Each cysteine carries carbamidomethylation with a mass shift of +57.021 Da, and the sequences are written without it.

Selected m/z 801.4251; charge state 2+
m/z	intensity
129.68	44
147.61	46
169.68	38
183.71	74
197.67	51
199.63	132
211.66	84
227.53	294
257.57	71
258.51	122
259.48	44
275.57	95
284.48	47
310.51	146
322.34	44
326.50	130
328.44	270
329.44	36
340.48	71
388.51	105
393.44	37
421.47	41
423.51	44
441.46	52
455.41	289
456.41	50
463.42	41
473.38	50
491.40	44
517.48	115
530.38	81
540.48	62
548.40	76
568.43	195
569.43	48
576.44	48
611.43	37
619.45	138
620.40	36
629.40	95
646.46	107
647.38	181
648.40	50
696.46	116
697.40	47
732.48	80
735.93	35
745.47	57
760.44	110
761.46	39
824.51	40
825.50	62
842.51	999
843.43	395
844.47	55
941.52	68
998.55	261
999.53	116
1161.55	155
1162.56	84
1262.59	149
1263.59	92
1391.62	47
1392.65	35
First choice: IPETYGVPVEEIQK
Confidence in the match: firm, 99%
Modifications: none
Chemical formula: C73H116N16O24
Monoisotopic mass: 1600.8348 Da
Bonds covered: 10 of 13
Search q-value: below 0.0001
Residues the ladder does not order: I1-P2, I12-K14
Fragment matches: 388.51 -> y3; 517.48 -> y4; 646.46 -> y5; 745.47 -> y6; 842.51 -> y7; 941.52 -> y8; 998.55 -> y9; 1161.55 -> y10; 1262.59 -> y11; 1391.62 -> y12; 696.46 -> y12²⁺; 340.48 -> b3; 441.46 -> b4; 760.44 -> b7; 629.40 -> y5-NH3; 824.51 -> y7-H2O; 825.50 -> y7-NH3; 322.34 -> b3-H2O; 576.44 -> a5; 732.48 -> a7; 761.46 -> b7 isotope; 843.43 -> y7 isotope; 999.53 -> y9 isotope; 1162.56 -> y10 isotope; 1263.59 -> y11 isotope; 1392.65 -> y12 isotope

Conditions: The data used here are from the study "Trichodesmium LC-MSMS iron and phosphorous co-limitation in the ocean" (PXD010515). The biological material was derived from Trichodesmium erythraeum IMS101. Sample conditions: strain: IMS101. The peptides result from digestion with trypsin. The instrument used was Orbitrap Fusion. Expect fragment mass errors of up to 0.5 m/z.